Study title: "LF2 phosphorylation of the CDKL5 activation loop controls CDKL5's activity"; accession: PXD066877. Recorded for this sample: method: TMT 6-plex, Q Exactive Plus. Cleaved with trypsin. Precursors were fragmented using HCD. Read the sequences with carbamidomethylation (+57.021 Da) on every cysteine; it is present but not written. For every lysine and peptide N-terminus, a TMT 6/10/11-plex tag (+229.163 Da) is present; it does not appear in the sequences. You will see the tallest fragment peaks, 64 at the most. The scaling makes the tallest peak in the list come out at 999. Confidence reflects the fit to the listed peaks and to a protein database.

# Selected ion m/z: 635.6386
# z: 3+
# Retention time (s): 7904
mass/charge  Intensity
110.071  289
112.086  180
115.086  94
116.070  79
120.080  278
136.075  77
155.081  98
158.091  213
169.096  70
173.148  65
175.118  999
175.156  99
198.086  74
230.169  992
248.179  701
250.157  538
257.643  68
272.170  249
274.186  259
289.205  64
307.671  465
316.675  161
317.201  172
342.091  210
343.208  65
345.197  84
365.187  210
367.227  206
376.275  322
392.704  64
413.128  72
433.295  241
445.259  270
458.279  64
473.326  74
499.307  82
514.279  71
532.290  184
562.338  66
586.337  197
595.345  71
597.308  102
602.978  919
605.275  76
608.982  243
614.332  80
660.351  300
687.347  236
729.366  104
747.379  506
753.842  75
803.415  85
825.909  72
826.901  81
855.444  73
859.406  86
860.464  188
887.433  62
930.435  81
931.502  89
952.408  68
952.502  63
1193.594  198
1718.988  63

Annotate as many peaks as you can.
175.118 y1 +R, 274.186 y2 +V, 317.201 b1 +S, 445.259 b2 +Q, 532.290 b3 +S, 660.351 b4 +Q, 747.379 b5 +S, 860.464 b6 +L, 931.502 b7 +A, 1193.594 b9 +FD, 158.091 y1-NH3, 343.208 y3-H3PO4, 499.307 y4-H3PO4, 250.157 y4-H3PO4^2, 614.332 y5-H3PO4, 307.671 y5-H3PO4^2, 365.187 y6-H3PO4^2, 514.279 b3-H2O, 729.366 b5-H2O, 289.205 a1, 602.978 precursor-H3PO4^3, 112.086 R-NH3 immonium, 120.080 F immonium, 230.169 whole tag

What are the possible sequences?
SQSQSLAFDDRS(+79.97)VR (99%)